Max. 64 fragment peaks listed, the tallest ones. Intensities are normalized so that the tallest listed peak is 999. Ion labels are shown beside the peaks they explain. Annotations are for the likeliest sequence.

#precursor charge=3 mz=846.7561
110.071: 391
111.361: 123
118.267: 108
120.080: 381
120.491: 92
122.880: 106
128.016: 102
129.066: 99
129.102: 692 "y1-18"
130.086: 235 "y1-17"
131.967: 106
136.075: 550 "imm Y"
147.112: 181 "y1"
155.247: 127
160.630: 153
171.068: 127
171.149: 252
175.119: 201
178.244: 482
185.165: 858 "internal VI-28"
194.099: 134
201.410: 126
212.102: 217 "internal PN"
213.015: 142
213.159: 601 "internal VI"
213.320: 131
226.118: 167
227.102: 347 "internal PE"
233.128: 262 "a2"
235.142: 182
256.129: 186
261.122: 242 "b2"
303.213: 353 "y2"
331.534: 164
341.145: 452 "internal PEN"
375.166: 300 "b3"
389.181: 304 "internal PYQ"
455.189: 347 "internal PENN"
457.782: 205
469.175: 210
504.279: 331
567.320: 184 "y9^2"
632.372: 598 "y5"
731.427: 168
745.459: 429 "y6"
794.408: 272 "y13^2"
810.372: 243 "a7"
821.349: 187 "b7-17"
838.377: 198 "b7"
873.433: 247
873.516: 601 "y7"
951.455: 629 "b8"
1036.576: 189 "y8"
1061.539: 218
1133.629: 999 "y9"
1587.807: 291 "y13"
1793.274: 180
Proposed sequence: YPNYNSVIPENNPYQITIDRK (almost certain)
Mods: none | Formula: C114H172N30O36 | Theoretical neutral mass: 2537.2551 Da | Precursor error: -3.4 ppm | Protein: Beta sliding clamp (dnaN, A0A2D3N9J5) | Protein positions: 243-263 | Taxon: Prevotella intermedia | Measured neutral mass: 2537.246 Da | Residues whose order the peaks leave open: Y1-P2, Y4-V7, P9-N12, T17-D19

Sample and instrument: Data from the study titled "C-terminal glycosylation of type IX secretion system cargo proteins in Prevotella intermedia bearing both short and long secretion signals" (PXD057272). The sample was prepared from Prevotella intermedia ATCC 25611 = DSM 20706. Protein cleavage by trypsin. Instrument = Orbitrap Fusion Lumos.